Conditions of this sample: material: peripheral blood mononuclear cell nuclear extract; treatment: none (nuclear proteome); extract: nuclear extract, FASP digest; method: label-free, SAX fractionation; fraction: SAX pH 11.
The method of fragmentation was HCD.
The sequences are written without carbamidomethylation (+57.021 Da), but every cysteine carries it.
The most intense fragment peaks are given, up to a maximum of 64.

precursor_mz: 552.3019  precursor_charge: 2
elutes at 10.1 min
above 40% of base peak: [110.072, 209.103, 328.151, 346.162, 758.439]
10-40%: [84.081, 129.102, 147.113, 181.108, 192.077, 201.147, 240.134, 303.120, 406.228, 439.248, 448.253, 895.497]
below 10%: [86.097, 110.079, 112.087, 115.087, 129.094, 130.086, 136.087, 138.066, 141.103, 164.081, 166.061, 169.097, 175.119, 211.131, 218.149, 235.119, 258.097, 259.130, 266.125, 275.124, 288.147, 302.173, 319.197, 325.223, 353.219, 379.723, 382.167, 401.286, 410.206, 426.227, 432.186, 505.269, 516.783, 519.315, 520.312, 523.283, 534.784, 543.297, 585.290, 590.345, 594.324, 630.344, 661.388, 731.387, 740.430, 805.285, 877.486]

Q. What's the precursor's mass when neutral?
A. From (m/z − 1.00728) × 2 we get 1102.589 Da.

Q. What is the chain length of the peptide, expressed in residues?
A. The peptide has 11 residues.

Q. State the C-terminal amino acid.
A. K, lysine.

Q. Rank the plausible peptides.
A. AHHPAAISTAK (99%)

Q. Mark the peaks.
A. b2 at 209.103 | y8 at 758.439 | b3-18 at 328.151 | immonium H at 110.072 | b3 at 346.162 | y9^2+ at 448.253 | y9 at 895.497 | y9-18^2+ at 439.248 | y1-18 at 129.102 | y1 at 147.113 | a2 at 181.108 | y4 at 406.228 | immonium K-17 at 84.081 | internal PAA at 240.134 | internal HP at 235.119 | y9-18 at 877.486 | y7 at 661.388 | y8^2+ at 379.723 | internal HH at 275.124 | y1-17 at 130.086 | y2 at 218.149 | y6 at 590.345 | y3 at 319.197 | internal PAAI at 353.219 | y10^2+ at 516.783 | y3-17 at 302.173 | internal PA at 169.097 | immonium L/I at 86.097 | y5 at 519.315 | b6 at 585.290 | y8-18 at 740.430 | internal PA-28 at 141.103 | p-18^2+ at 543.297

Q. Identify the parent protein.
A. RRP12-like protein (RRP12, Q5JTH9), residues 276 to 286.